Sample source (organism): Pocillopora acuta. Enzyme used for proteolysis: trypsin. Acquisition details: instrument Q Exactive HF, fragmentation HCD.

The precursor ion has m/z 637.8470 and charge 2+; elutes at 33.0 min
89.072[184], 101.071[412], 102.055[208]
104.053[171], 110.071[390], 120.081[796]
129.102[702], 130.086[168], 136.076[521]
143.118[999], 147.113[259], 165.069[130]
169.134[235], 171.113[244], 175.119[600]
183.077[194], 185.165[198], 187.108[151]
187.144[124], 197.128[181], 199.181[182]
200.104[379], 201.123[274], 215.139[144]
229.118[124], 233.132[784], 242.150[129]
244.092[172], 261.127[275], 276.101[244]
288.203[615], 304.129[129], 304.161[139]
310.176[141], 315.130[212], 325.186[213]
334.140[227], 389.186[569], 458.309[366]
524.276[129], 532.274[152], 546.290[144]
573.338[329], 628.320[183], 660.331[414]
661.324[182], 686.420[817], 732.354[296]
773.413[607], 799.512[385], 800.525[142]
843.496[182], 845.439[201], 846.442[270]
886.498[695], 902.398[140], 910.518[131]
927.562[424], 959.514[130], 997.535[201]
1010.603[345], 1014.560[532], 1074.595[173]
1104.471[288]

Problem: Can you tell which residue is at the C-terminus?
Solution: R, arginine.

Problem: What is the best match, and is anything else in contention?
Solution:
- M(ox)LQLLQEDLR (confidence 90%)

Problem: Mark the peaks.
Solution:
101.07: immonium Q
102.06: immonium E
104.05: immonium M
175.12: y1
197.13: b2-CH4SO
233.13: a2
261.13: b2
288.20: y2
325.19: b3-CH4SO
389.19: b3
532.27: y4
660.33: y5
773.41: y6
886.50: y7
997.54: y8-NH3
1014.56: y8
Likely co-fragmented peptide: QDALIADLEER (2+, m/z 636.82): b2 244.09, y2 304.16, b3 315.13, y4 546.29, y6 732.35, y7 845.44